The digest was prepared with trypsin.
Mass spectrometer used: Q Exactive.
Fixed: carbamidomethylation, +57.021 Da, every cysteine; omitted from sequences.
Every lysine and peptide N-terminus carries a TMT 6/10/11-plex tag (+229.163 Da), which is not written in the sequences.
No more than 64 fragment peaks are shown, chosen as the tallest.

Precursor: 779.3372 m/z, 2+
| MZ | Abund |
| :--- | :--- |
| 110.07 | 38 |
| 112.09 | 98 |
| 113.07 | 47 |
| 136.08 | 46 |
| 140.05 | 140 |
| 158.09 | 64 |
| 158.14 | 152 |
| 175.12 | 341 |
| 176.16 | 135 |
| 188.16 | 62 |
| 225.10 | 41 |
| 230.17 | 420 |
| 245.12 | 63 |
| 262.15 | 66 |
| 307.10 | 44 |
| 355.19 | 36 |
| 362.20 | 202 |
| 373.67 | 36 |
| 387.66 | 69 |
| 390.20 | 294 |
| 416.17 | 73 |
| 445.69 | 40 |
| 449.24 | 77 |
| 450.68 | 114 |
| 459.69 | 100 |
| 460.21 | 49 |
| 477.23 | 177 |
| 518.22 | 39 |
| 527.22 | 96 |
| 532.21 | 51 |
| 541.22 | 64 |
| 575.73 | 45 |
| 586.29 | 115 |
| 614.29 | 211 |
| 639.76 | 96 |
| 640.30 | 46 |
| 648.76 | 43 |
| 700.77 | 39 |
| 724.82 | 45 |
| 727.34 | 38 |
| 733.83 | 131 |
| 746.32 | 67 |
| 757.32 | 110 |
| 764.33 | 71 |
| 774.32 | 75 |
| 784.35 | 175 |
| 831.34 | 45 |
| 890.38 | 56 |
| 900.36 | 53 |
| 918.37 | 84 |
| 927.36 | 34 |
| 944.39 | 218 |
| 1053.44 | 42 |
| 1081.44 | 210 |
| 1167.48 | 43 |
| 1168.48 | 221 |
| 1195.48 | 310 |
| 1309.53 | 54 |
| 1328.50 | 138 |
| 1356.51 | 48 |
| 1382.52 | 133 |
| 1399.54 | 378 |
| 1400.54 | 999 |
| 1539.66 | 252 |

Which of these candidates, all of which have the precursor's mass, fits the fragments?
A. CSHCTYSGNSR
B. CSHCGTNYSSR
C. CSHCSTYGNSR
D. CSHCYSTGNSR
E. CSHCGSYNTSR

E: CSHCGSYNTSR.

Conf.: confident
Matched peaks: 110.07: immonium H; 112.09: immonium R-NH3; 136.08: immonium Y; 158.09: y(1)-NH3; 175.12: y(1); 225.10: internal SH; 230.17: cleaved tag; 245.12: y(2)-NH3; 262.15: y(2); 362.20: a(1); 390.20: b(1); 416.17: b(5) 2+; 449.24: a(2); 450.68: b(6)-H2O 2+; 459.69: b(6) 2+; 460.21: y(4)-NH3; 477.23: b(2); 532.21: b(7)-H2O 2+; 541.22: b(7) 2+; 575.73: y(10)-H2O 2+; 586.29: a(3); 614.29: b(3); 639.76: b(9)-H2O 2+; 640.30: y(5); 648.76: b(9) 2+; 727.34: y(6); 746.32: a(4); 774.32: b(4); 784.35: y(7); 831.34: b(5); 890.38: a(6); 900.36: b(6)-H2O; 918.37: b(6); 927.36: y(8)-NH3; 944.39: y(8); 1053.44: a(7); 1081.44: b(7); 1167.48: a(8); 1168.48: y(10); 1195.48: b(8)